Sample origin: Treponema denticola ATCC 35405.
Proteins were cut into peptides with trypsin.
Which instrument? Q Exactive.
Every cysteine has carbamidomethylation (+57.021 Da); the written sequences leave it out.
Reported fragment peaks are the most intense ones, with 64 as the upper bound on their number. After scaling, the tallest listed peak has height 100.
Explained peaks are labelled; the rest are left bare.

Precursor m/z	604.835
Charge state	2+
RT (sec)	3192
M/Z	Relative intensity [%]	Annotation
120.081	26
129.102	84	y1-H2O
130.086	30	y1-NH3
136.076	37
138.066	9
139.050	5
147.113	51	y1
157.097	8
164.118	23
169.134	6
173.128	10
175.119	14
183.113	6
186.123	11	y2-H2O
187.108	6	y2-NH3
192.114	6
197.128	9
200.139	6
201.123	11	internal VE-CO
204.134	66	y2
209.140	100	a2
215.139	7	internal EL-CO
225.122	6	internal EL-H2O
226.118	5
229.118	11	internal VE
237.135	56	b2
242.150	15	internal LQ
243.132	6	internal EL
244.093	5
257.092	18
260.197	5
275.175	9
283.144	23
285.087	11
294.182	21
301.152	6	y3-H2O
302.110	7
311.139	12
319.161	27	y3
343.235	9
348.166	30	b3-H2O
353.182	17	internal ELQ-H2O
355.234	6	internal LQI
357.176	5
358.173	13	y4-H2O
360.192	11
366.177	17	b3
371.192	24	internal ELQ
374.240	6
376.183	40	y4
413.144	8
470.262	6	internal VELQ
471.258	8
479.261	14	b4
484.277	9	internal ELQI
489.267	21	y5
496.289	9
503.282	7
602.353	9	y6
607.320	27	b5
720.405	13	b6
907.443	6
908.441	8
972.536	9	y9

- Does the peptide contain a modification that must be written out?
  Yes, the peptide carries deamidation on N9.

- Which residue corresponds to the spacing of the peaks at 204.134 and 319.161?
  The peaks are 115.027 apart, matching asparagine (N) with deamidation with residue mass 115.027.

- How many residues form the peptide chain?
  11 residues.

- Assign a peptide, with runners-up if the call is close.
  HVELQILGN(deam)GK
Conf.: very high, 99%
Also possible: none close

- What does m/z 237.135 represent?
  Ion: b2. m/z: 237.135. Corresponds to the first 2 residues (HV), charge 1+.

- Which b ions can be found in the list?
  b2, b3, b4, b5 and b6.

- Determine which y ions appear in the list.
  y1, y2, y3, y4, y5, y6 and y9.